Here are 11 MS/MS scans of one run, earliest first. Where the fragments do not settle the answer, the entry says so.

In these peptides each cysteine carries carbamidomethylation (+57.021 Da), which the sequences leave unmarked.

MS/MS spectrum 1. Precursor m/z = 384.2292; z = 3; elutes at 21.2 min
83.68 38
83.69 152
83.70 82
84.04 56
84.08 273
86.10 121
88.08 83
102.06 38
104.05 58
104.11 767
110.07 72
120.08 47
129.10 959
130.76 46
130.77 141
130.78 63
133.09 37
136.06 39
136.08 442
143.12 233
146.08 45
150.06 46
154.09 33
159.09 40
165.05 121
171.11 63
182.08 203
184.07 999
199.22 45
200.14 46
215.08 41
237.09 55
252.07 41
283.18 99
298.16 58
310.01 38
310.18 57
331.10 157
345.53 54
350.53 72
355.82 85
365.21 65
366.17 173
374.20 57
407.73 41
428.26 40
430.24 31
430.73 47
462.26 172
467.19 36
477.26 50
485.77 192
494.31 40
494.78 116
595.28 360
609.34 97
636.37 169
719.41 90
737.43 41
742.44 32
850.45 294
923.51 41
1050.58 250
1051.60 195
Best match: VKWKGKGGKY (strong, 90%)
PTMs: none
Theoretical neutral mass: 1149.6659 Da
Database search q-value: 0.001
Observed mass: 1149.666 Da
Annotation:
182.08	y1+
310.18	y2+
609.34	y6+
737.43	y7+
923.51	y8+
462.26	y8++
1051.60	y9+
84.08	Imm-K-NH3
136.08	Imm-Y
159.09	Imm-W

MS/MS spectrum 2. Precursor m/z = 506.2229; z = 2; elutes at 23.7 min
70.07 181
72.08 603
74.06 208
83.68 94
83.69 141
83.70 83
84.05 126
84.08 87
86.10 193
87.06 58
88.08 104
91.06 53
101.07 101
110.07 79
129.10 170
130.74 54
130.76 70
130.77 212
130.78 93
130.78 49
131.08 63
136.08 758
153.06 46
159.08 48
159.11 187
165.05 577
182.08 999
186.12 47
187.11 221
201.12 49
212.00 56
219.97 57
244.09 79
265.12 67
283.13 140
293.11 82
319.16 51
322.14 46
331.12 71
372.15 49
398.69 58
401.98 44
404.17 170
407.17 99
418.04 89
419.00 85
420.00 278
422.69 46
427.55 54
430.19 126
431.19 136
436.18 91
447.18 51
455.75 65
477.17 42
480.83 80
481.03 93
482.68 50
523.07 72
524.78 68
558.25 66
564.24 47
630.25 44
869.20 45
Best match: VSDQQNGTY (very strong, 99%)
PTMs: none
Theoretical neutral mass: 1010.4305 Da
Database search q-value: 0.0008
Observed mass: 1010.431 Da
Annotation:
182.08	y1+
283.13	y2+
187.11	b2+
430.19	b4+
558.25	b5+
265.12	y2-H2O+
322.14	y3-H2O+
436.18	y4-H2O+
564.24	y5-H2O+
159.11	a2+
331.12	int(SDQ)
372.15	int(DQQ)
72.08	Imm-V
74.06	Imm-T
84.05	Imm-Q-NH3
87.06	Imm-N
101.07	Imm-Q
136.08	Imm-Y

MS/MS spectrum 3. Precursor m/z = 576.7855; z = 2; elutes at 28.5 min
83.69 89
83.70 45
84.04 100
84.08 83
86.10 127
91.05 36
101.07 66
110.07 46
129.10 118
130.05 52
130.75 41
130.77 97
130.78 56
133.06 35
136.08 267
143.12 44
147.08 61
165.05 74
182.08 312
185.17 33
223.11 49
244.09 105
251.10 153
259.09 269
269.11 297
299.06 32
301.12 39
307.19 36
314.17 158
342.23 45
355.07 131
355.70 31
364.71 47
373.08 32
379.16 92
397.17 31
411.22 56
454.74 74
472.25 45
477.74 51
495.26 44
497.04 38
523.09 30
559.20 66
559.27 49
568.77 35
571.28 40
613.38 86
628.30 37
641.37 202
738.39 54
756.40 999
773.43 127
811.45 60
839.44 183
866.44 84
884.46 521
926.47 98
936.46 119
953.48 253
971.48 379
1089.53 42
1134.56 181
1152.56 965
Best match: GKREGIDQSY (very strong, 99%)
PTMs: none
Theoretical neutral mass: 1151.5571 Da
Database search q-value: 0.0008
Observed mass: 1151.556 Da
Annotation:
182.08	y1+
269.11	y2+
397.17	y3+
342.23	b3+
641.37	b6+
756.40	b7+
884.46	b8+
971.48	b9+
251.10	y2-H2O+
379.16	y3-H2O+
738.39	b7-H2O+
953.48	b9-H2O+
477.74	b9-NH3++
613.38	a6+
1152.56	p+
244.09	int(DQ)
84.04	Imm-E-H2O
84.08	Imm-K-NH3
86.10	Imm-L/I
101.07	Imm-Q
136.08	Imm-Y

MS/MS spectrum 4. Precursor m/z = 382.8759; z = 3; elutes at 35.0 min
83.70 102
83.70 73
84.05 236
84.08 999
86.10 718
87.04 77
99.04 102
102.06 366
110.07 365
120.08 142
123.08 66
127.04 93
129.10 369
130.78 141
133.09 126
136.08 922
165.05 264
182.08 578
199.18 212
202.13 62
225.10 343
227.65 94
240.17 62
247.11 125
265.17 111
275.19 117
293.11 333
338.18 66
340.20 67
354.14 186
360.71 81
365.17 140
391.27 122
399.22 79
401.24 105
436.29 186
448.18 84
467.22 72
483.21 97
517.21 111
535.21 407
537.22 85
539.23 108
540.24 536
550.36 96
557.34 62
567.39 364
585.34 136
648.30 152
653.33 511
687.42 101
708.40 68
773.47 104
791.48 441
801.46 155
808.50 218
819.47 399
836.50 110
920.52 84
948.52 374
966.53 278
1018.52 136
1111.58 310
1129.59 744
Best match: KKLELSHEY (very strong, 99%)
PTMs: none
Theoretical neutral mass: 1145.6081 Da
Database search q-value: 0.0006
Observed mass: 1145.606 Da
Annotation:
182.08	y1+
448.18	y3+
535.21	y4+
648.30	y5+
1018.52	y8+
129.10	b2++
836.50	b7+
293.11	y2-H2O+
517.21	y4-H2O+
240.17	b2-NH3+
819.47	b7-NH3+
948.52	b8-NH3+
808.50	a7+
338.18	int(LSH)
354.14	int(SHE)
467.22	int(ELSH)
84.05	Imm-E-H2O
84.08	Imm-K-NH3
86.10	Imm-L/I
102.06	Imm-E
110.07	Imm-H
136.08	Imm-Y

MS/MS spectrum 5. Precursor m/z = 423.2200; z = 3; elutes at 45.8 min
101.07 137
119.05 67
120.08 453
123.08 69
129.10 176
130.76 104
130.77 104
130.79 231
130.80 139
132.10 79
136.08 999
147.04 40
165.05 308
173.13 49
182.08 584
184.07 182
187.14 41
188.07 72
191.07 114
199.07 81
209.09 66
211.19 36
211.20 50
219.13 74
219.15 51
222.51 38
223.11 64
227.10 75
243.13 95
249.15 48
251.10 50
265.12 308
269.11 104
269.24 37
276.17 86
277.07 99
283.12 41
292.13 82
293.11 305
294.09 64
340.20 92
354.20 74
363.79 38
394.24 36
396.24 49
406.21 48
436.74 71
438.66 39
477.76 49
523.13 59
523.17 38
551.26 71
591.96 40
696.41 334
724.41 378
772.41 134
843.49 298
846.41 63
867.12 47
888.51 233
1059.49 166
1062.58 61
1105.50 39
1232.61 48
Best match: RKPDQVFQSY (strong, 90%)
PTMs: none
Theoretical neutral mass: 1266.6357 Da
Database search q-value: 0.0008
Observed mass: 1266.638 Da
Annotation:
182.08	y1+
269.11	y2+
249.15	b4++
724.41	b6+
251.10	y2-H2O+
354.20	b6-NH3++
696.41	a6+
101.07	Imm-Q
120.08	Imm-F
136.08	Imm-Y

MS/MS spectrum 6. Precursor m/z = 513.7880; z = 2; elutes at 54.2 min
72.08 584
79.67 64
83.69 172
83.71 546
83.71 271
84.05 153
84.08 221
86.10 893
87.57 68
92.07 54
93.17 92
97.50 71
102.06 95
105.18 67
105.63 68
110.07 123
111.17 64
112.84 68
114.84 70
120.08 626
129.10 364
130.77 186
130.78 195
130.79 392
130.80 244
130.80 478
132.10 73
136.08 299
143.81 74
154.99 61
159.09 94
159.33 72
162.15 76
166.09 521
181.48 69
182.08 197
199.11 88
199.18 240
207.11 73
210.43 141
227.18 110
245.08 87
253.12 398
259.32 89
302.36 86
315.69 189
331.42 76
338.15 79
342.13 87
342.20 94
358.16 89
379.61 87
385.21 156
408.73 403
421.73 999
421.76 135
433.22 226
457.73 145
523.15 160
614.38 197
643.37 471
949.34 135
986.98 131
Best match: none found
Observed mass: 1025.561 Da

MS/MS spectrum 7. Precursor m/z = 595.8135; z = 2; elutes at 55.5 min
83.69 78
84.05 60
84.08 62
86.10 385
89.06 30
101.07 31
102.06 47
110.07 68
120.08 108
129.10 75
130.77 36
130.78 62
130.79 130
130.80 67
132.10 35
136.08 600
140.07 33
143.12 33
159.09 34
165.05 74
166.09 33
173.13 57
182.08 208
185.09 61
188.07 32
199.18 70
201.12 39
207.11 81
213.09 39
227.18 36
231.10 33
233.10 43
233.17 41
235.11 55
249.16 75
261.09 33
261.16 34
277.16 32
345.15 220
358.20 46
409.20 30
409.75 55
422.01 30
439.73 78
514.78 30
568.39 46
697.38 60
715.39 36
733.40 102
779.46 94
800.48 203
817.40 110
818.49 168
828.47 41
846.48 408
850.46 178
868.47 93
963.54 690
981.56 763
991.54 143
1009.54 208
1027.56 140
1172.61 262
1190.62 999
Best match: ETARKFLYY (strong, 90%) / YVVRGGTLYY (very weak, 5%)
PTMs: none
Theoretical neutral mass: 1189.6132 Da
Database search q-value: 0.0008
Observed mass: 1189.612 Da
Annotation for the first candidate:
182.08	y1+
345.15	y2+
231.10	b2+
733.40	b6+
846.48	b7+
1009.54	b8+
213.09	b2-H2O+
715.39	b6-H2O+
358.20	b6-H2O++
828.47	b7-H2O+
991.54	b8-H2O+
102.06	a1+
818.49	a7+
981.56	a8+
1190.62	p+
84.05	Imm-E-H2O
84.08	Imm-K-NH3
86.10	Imm-L/I
120.08	Imm-F
136.08	Imm-Y

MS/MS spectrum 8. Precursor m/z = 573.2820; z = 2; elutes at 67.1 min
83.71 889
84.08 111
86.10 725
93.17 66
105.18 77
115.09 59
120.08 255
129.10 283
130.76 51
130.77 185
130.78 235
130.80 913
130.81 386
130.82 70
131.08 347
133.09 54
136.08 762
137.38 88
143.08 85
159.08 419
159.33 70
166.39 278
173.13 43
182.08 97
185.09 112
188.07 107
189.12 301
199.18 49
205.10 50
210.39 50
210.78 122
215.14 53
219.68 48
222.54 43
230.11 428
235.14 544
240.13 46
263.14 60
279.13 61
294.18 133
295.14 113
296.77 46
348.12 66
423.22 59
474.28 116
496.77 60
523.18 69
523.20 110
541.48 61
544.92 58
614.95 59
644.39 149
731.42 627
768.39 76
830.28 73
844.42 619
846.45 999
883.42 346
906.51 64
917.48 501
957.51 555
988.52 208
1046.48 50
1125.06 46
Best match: VYDTMIEKF (very strong, 98%)
PTMs: none
Theoretical neutral mass: 1144.5474 Da
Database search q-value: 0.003
Observed mass: 1144.549 Da
Annotation:
294.18	y2+
423.22	y3+
768.39	y6+
883.42	y7+
1046.48	y8+
263.14	b2+
235.14	a2+
348.12	int(DTM)
84.08	Imm-K-NH3
86.10	Imm-L/I
120.08	Imm-F
136.08	Imm-Y
Likely co-fragmented peptide: SAAADSAVRLW/2 at m/z 573.80, with b2+ 159.08, y1+ 205.10, b3+ 230.11, y3+ 474.28, y5+ 644.39, y6+ 731.42, y7+ 846.45, y8+ 917.48, y9+ 988.52

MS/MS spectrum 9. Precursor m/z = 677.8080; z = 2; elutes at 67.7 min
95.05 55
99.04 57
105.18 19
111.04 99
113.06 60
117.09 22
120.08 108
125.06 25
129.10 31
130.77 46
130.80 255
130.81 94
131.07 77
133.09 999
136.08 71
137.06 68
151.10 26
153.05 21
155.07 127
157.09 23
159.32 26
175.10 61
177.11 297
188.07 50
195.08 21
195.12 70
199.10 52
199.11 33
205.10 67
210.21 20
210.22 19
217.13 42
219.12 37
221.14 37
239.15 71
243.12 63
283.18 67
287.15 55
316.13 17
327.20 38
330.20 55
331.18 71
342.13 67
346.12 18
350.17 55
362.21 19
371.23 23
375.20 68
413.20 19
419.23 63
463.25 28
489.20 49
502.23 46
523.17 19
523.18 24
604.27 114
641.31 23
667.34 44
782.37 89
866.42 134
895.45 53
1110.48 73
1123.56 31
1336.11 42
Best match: FPEDPQHLGEW (strong, 90%)
PTMs: none
Theoretical neutral mass: 1353.5990 Da
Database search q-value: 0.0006
Observed mass: 1353.601 Da
Annotation:
205.10	y1+
641.31	y5+
866.42	y7+
1110.48	y9+
604.27	y10++
489.20	b4+
316.13	y2-H2O+
217.13	a2+
120.08	Imm-F

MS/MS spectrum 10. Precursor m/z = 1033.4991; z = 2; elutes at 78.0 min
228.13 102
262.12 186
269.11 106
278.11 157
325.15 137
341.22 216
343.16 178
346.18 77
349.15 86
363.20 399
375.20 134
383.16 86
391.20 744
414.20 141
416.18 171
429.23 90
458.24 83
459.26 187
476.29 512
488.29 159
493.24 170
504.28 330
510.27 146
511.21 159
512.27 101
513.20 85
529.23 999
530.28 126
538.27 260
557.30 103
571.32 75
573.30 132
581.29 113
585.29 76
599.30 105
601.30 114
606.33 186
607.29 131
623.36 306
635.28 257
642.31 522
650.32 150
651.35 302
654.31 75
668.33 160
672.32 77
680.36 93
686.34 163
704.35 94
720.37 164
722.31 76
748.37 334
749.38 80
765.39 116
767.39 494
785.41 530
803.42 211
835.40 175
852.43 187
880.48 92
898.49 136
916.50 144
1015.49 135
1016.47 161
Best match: not identified
Observed mass: 2064.984 Da

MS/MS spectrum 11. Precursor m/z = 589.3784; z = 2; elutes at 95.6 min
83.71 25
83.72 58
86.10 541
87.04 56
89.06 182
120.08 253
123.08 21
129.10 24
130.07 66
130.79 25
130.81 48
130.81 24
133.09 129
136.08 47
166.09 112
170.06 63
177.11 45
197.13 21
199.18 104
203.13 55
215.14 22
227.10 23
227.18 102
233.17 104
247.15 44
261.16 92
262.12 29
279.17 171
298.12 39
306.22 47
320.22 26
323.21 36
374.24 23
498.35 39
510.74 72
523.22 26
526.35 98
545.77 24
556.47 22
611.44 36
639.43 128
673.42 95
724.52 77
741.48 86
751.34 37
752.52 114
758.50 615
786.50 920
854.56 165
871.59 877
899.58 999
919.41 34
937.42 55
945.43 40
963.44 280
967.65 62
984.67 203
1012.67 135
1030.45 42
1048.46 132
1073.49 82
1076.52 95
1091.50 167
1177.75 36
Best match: RKQIFILLF (very strong, 99%)
PTMs: none
Theoretical neutral mass: 1176.7383 Da
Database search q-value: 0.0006
Observed mass: 1176.742 Da
Annotation:
166.09	y1+
279.17	y2+
526.35	b4+
673.42	b5+
786.50	b6+
899.58	b7+
1012.67	b8+
261.16	y2-H2O+
374.24	y3-H2O+
498.35	a4+
758.50	a6+
871.59	a7+
984.67	a8+
1177.75	p+
86.10	Imm-L/I
120.08	Imm-F

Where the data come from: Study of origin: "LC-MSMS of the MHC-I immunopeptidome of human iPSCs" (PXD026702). The origin of the sample is Homo sapiens. The study profiles MHC class I-presented peptides of human induced pluripotent stem cells to find pluripotency-associated peptides that could serve as shared tumor-specific antigens. Three iPSC lines were analysed either untreated or after interferon gamma treatment to raise MHC-I levels, each in two technical injections. Conditions of this sample: strain: Fibro-iPSC; material: cells; treatment: interferon gamma; dose: 40 ng/mL; time: 72 hours; extract: MHC class I immunoprecipitation (W6/32). No protease digestion was performed before the peptides were measured. The data come from Q Exactive HF.